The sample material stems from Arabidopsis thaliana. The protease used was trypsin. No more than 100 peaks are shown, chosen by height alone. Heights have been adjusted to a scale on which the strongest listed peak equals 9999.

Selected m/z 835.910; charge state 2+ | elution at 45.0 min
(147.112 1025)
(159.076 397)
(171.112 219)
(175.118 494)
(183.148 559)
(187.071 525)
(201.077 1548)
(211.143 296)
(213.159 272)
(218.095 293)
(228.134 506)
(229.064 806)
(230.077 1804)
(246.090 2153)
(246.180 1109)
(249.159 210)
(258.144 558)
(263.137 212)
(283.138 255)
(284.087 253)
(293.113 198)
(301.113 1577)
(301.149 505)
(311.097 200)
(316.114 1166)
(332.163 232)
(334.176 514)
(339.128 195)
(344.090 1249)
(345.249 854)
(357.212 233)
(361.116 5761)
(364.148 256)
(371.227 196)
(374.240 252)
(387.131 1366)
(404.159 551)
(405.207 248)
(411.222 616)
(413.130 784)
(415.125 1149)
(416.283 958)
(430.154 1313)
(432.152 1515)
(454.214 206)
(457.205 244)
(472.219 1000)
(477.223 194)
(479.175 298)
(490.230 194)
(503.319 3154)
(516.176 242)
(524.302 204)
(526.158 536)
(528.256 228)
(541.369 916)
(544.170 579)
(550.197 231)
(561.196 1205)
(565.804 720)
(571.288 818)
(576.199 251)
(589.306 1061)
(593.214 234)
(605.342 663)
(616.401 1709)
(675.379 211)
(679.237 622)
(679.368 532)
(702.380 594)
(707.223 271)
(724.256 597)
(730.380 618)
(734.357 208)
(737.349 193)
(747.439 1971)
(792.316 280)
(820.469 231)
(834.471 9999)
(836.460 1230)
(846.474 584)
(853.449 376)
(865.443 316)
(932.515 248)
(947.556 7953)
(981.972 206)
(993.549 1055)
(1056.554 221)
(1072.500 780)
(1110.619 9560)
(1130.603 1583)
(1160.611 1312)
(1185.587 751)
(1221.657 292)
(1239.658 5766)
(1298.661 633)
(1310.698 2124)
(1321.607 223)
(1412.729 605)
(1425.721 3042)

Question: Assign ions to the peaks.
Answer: 147.112 = y1, 246.180 = y2, 345.249 = y3, 416.283 = y4, 503.319 = y5, 616.401 = y6, 747.439 = y7, 947.556 = y9, 1110.619 = y10, 1239.658 = y11, 1310.698 = y12, 1425.721 = y13, 246.090 = b2, 361.116 = b3, 432.152 = b4, 561.196 = b5, 724.256 = b6, 1221.657 = y11-H2O, 229.064 = b2-NH3, 344.090 = b3-NH3, 415.125 = b4-NH3, 544.170 = b5-NH3, 218.095 = a2, 404.159 = a4, 159.076 = int(SA), 171.112 = int(AV), 187.071 = int(DA), 230.077 = int(ND), 258.144 = int(SAV), 293.113 = int(EY), 301.113 = int(NDA), 316.114 = int(DAE), 332.163 = int(LSM), 357.212 = int(SAVV), 364.148 = int(AEY), 371.227 = int(ISAV), 430.154 = int(NDAE), 479.175 = int(DAEY)

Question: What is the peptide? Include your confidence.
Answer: MNDAEYLSMISAVVK (confidence 0.99)
Apparently also in the isolation window: LVDTIHFMDILNLK (2+, m/z 836.46): 213.159 = b2, 374.240 = y3, 846.474 = y7, 1130.603 = y9, 1185.587 = b10